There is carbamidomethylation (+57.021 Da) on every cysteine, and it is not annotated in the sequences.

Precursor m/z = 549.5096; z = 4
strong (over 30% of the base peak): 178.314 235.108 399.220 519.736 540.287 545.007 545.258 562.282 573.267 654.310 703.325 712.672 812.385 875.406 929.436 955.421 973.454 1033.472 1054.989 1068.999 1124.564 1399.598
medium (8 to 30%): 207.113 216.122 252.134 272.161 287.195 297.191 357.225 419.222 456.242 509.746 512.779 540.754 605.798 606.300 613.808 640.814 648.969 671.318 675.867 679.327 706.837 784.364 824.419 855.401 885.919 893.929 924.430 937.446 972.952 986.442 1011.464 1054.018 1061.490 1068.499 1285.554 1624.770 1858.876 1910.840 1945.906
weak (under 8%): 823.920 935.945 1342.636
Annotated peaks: 512.78 y8++, 613.81 y10++, 679.33 y11++, 893.93 y15++, 937.45 y16++, 654.31 y17+++, 287.20 z2, 399.22 z6++, 456.24 z7++, 562.28 z9++, 605.80 z10++, 671.32 z11++, 706.84 z12++, 812.39 z14++, 885.92 z15++, 929.44 z16++, 972.95 z17++, 648.97 z17+++, 703.33 z18+++, 235.11 b2, 252.13 c2, 573.27 c5, 784.36 c7, 855.40 c8, 986.44 c9, 1285.55 c12, 1399.60 c13, 875.41 c16++, 955.42 c17++, 1033.47 c18++, 1124.56 z9+H, 1342.64 z11+H, 1624.77 z14+H, 1858.88 z16+H, 1945.91 z17+H, 207.11 a2, 545.01 parent-H2O++++, 545.26 parent-NH3++++, 606.30 z10++ iso1
ID: AYSSFNPAMSDPNRPPCRK
Assignment confidence: 0.99
Modified residues: only the fixed ones; Chemical formula: C93H143N29O29S2; Calculated monoisotopic mass: 2194.0048 Da; Precursor mass error: +2.0 ppm; Bonds covered: 15 of 18; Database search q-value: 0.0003; Neutral mass: 2194.009 Da; Order not fixed by the main ion series: N6-P7, R14-P16

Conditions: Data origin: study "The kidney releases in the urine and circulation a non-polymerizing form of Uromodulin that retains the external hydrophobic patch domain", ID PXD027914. The origin of the sample is Homo sapiens. The sample: method: Orbitrap Fusion Lumos, trypsin digest, EThcD. Digest: trypsin. Fragmentation by EThcD.